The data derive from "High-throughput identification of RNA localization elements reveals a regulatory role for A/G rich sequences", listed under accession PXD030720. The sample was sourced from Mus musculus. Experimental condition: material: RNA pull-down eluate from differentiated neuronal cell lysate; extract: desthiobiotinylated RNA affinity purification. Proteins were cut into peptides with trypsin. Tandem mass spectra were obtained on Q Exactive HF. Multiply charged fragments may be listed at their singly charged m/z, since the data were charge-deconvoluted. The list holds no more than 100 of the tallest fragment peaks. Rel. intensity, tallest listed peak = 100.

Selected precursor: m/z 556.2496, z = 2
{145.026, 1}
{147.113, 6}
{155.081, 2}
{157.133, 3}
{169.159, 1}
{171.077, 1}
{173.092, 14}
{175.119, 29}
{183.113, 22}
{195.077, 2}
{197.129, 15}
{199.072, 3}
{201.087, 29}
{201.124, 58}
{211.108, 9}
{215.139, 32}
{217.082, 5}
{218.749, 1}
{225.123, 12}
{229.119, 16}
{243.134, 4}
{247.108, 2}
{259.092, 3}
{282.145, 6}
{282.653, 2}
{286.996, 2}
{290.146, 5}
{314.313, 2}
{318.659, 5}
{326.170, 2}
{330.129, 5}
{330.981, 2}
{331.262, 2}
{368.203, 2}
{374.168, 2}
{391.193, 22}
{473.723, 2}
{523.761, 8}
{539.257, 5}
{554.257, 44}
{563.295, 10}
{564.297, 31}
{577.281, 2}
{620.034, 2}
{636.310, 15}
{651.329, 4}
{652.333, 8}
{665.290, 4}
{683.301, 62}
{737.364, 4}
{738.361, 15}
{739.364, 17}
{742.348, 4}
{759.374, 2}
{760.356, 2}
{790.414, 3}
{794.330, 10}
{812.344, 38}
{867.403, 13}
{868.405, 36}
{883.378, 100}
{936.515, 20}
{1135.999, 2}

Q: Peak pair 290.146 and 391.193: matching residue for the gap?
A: For a gap of 101.047, the match is threonine (T), with residue mass 101.048.

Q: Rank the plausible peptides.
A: EVAEEYTDR
Reliability: 0.99
Could also be: n/a

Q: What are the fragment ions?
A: 173.092: int(AE-CO), 175.119: y1, 199.072: int(TD-H2O), 201.087: int(AE), 201.124: a2, 211.108: b2-H2O, 217.082: int(TD), 229.119: b2, 259.092: int(EE), 282.145: b3-H2O, 290.146: y2, 330.129: int(AEE), 374.168: y3-NH3, 391.193: y3, 554.257: y4, 665.290: y5-H2O, 683.301: y5, 794.330: y6-H2O, 812.344: y6, 883.378: y7

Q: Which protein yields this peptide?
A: G protein-coupled receptor kinase 6 (Grk6, O70293), residues 403 to 411.

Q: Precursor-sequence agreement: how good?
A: Taking 556.2487 as the calculated m/z, the error equals +1.5 ppm.